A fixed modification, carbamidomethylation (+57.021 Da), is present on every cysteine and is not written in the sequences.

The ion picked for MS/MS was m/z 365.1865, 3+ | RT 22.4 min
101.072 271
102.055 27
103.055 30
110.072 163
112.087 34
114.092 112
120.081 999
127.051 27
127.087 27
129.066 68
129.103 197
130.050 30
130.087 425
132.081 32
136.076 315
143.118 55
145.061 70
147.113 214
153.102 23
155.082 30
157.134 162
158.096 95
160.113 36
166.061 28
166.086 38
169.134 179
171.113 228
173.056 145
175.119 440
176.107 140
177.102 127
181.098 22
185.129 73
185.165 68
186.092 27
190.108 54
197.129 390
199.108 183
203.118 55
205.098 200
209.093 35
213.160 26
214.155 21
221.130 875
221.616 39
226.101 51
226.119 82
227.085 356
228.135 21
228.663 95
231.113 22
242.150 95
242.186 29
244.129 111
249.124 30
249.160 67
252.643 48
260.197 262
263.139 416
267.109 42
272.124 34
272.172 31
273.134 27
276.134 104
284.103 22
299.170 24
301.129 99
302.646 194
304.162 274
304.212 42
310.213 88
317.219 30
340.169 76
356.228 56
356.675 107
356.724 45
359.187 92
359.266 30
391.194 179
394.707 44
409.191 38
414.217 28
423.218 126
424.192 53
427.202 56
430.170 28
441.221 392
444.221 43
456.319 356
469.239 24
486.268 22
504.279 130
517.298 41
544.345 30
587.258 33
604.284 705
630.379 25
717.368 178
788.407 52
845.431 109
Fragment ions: 175.12 = y1 +R | 304.16 = y2 +E | 441.22 = y3 +H | 604.28 = y4 +Y | 302.65 = y4++ | 717.37 = y5 +I | 359.19 = y5++ | 788.41 = y6 +A | 394.71 = y6++ | 845.43 = y7 +G | 423.22 = y7++ | 249.12 = b2 +TF | 424.19 = y3-NH3 | 587.26 = y4-NH3 | 231.11 = b2-H2O | 221.13 = a2 | 101.07 = GA-CO internal | 129.07 = GA internal | 157.13 = AI-CO internal | 177.10 = FG-CO internal | 185.13 = AI internal | 205.10 = FG internal | 242.15 = GAI internal | 267.11 = HE internal | 273.13 = YH-CO internal | 276.13 = FGA internal | 301.13 = YH internal | 414.22 = IYH internal | 430.17 = YHE internal | 102.06 = immonium E | 110.07 = immonium H | 112.09 = immonium R-NH3 | 120.08 = immonium F | 136.08 = immonium Y
Top candidate: TFGAIYHER, almost certain, 99%
Modifications: none; Molecular formula: C50H72N14O14; Calculated mass: 1092.5352 Da; Mass error: +2.2 ppm; Share of listed intensity explained: 51%; Bonds covered: 7 of 8; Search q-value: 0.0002

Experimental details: Proteolysis: trypsin. Run on Q Exactive HF, fragmented with HCD.